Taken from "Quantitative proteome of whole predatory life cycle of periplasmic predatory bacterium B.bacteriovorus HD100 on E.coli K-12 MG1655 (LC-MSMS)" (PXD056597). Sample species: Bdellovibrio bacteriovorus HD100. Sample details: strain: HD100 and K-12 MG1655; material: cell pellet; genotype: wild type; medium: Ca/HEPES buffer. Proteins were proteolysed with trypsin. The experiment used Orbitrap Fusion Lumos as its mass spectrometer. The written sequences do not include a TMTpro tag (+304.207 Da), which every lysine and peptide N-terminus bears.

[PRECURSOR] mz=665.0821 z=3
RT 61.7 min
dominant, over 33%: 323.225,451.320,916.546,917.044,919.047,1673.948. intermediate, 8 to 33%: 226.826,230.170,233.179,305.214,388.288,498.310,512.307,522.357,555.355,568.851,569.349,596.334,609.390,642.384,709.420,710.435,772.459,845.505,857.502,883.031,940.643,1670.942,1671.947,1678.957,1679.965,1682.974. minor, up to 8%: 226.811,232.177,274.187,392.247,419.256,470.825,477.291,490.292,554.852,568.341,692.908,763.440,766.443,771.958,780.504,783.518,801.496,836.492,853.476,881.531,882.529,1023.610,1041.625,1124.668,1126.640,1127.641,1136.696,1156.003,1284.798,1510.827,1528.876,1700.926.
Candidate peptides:
#1 SGFLGSTVGKK | high
PTMs: only the fixed ones; Calculated mass: 1992.2189 Da; Mass error: +2.8 ppm; Backbone bonds with an ion: 7 of 10; Source protein: Putative cytochrome B subunit (sdhC, Q6MRQ1); Protein positions: 2-12; Taxon: Bdellovibrio bacteriovorus; Precursor neutral mass: 1992.224 Da; Order taken from the database: G2-F3, T7-V8, G9-K10
Assignments:
451.320: y1
940.643: y3
470.825: y3²⁺
801.496: y10²⁺
392.247: b1
596.334: b3
709.420: b4
766.443: b5
853.476: b6
771.958: b10²⁺
763.440: b10-NH3²⁺
568.341: a3
305.214: whole tag
772.459: b10²⁺ M+1